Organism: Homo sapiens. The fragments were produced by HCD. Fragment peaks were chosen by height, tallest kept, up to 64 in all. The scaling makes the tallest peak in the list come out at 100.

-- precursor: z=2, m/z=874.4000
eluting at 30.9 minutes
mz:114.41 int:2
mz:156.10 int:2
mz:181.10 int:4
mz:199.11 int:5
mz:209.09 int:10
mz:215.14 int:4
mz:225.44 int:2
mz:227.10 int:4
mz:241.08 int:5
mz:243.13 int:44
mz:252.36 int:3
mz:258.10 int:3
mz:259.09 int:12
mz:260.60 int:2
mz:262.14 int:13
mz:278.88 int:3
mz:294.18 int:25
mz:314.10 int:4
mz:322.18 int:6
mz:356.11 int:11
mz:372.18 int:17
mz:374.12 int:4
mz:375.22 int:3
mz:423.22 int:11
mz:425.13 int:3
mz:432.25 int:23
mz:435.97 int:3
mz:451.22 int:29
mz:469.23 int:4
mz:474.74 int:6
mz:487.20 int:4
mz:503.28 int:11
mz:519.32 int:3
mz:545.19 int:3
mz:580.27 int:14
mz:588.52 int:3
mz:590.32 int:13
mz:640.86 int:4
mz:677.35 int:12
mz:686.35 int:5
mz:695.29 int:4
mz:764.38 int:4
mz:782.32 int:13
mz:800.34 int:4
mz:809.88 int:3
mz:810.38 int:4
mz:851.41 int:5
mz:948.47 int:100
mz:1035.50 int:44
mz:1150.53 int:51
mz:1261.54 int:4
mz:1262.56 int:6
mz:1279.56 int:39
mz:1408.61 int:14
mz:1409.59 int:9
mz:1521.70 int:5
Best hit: EPLEEDSPSSSSAGLDK (0.99)
Calculated mass: 1746.7796 Da; Precursor mass error: +3.4 ppm; Matched intensity: 83%; Source protein: Fos-related antigen 2 (FOSL2, P15408); Protein positions: 224-240; Neutral mass: 1746.785 Da
Labelled peaks:
  199.11 a2
  209.09 b2-H2O
  215.14 internal-LE-CO
  227.10 b2
  241.08 internal-EE-H2O
  243.13 internal-LE
  259.09 internal-EE
  262.14 y2
  322.18 b3-H2O
  356.11 internal-EED-H2O
  372.18 internal-LEE
  374.12 internal-EED
  375.22 y3
  432.25 y4
  451.22 b4-H2O
  469.23 b4
  474.74 y10²⁺
  487.20 internal-LEED
  503.28 y5
  580.27 b5-H2O
  590.32 y6
  677.35 y7
  695.29 b6-H2O
  764.38 y8
  782.32 b7-H2O
  809.88 y16²⁺
  810.38 y16²⁺ iso1
  851.41 y9
  948.47 y10
  1035.50 y11
  1150.53 y12
  1279.56 y13
  1408.61 y14
  1521.70 y15